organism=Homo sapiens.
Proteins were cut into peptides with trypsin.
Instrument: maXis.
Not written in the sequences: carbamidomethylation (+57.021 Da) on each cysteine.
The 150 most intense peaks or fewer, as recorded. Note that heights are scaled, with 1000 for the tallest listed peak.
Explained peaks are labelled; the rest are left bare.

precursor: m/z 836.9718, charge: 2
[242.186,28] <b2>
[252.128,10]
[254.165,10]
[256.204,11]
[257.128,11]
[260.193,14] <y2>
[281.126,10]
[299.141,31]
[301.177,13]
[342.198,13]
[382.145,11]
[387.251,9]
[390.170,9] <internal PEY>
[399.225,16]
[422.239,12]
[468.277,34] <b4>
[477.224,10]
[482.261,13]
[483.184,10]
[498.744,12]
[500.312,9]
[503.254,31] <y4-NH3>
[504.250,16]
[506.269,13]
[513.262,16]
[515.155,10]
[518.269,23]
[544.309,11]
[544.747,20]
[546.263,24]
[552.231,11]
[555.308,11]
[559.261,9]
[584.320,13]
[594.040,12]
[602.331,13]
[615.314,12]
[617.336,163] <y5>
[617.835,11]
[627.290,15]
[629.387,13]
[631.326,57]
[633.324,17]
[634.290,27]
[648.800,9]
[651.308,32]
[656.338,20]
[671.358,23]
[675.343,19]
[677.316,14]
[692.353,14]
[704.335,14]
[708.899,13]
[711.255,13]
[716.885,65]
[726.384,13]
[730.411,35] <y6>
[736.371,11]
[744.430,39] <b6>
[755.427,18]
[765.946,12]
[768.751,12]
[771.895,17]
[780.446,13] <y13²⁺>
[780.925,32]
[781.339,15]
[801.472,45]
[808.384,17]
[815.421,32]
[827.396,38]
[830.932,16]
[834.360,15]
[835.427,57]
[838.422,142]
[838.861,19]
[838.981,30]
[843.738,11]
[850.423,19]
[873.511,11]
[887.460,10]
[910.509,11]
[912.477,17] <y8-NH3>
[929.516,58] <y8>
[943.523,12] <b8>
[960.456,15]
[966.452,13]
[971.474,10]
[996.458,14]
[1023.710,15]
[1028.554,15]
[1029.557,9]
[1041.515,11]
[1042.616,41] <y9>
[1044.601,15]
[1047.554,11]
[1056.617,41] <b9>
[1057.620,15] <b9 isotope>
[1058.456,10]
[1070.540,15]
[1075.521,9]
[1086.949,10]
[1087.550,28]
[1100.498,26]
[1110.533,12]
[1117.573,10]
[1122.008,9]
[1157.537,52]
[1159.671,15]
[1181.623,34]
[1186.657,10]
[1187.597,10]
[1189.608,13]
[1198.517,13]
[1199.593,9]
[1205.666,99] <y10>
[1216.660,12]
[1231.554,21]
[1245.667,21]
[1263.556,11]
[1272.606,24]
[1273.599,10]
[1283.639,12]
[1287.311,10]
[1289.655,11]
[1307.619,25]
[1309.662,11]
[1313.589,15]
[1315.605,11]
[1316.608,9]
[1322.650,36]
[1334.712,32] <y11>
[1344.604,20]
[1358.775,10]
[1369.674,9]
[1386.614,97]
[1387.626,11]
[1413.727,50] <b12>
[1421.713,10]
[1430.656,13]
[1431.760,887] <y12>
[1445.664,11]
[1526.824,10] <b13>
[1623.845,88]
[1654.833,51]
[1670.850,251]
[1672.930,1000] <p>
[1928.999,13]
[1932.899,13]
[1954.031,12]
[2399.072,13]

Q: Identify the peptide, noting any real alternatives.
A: LKPEYLQALPEMLK
Confidence: 99%

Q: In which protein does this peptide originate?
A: Glutathione S-transferase Mu 2 (GSTM2, P28161), residues 123 to 136.